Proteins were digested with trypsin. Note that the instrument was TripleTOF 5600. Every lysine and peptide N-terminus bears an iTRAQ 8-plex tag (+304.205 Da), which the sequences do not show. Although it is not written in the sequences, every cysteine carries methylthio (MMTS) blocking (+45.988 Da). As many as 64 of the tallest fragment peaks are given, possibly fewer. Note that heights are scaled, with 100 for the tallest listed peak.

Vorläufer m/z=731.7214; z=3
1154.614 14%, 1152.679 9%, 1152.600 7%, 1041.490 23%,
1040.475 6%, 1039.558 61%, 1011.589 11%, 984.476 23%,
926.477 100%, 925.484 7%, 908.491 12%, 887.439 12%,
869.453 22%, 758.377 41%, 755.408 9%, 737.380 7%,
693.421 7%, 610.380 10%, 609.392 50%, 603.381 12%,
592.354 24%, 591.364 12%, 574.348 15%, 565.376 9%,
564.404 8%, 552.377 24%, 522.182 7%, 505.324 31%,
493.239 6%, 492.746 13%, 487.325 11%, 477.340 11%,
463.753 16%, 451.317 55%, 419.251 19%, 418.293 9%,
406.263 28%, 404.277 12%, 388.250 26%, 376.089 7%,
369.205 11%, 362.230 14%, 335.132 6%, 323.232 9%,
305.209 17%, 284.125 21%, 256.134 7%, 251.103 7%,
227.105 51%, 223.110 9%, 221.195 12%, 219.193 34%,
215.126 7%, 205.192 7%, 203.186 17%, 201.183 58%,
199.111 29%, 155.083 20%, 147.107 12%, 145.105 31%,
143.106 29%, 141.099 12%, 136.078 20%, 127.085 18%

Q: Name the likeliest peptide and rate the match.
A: TVSYNGILGPECGTK, near certain

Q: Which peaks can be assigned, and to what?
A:
Y immonium	136.078
SY internal	251.103
GPE internal	284.125
whole tag	305.209
YNG internal	335.132
b1	406.263
y1	451.317
a2	477.340
b2-18	487.325
y6^2	492.746
b2	505.324
y2	552.377
b3-18	574.348
b3	592.354
y3	609.392
y4	758.377
b5	869.453
y5	887.439
b6-18	908.491
b6	926.477
y6	984.476
b7	1039.558
y7	1041.490
b8	1152.679

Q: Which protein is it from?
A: Protein-glutamine gamma-glutamyltransferase 2 (TGM2, P21980), residues 513 to 527.

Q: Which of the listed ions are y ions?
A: y1, y2, y3, y4, y5, y6 and y7.

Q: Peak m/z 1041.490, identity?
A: m/z 1041.490: y7, the last 7 residues (GPECGTK), charge 1+.

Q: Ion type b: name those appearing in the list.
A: b1, b2, b3, b5, b6, b7 and b8.